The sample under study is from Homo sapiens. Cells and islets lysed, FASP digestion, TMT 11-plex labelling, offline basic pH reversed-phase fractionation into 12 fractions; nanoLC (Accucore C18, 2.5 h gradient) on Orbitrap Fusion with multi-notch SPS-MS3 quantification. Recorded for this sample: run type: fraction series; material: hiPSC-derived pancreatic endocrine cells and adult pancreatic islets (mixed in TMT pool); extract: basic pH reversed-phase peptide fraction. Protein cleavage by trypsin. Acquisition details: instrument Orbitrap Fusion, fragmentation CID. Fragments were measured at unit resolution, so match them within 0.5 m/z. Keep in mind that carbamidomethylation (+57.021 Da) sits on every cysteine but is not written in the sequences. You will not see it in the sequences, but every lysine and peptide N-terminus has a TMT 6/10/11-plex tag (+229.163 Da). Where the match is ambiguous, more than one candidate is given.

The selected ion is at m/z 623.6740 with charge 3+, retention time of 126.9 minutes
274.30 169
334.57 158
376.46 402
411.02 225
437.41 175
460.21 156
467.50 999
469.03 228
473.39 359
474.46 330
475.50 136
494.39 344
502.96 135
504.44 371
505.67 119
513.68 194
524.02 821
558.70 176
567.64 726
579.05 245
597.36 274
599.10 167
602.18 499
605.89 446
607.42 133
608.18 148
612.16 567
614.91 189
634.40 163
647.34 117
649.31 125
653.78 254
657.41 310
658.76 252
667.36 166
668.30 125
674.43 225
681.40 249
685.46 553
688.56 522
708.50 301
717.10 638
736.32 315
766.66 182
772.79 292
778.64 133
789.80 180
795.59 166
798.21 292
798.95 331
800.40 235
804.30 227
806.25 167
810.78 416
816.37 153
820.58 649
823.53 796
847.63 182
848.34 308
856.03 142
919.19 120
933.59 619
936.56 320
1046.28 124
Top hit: QGIEYILSNQGYVR, high
Modified residues: only the fixed ones
Explained intensity: 36%
Cleavages seen: 9 of 13
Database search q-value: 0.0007
Protein's organism: Homo sapiens
Observed mass: 1868.000 Da
Peak assignments: y2+ = 274.30 | y3+ = 437.41 | y8++ = 469.03 | y4+ = 494.39 | b7++ = 524.02 | b8++ = 567.64 | b4+ = 657.41 | b10++ = 688.56 | b11++ = 717.10 | y6+ = 736.32 | b5+ = 820.58 | y7+ = 823.53 | b13++ = 848.34 | b6+ = 933.59 | y8+ = 936.56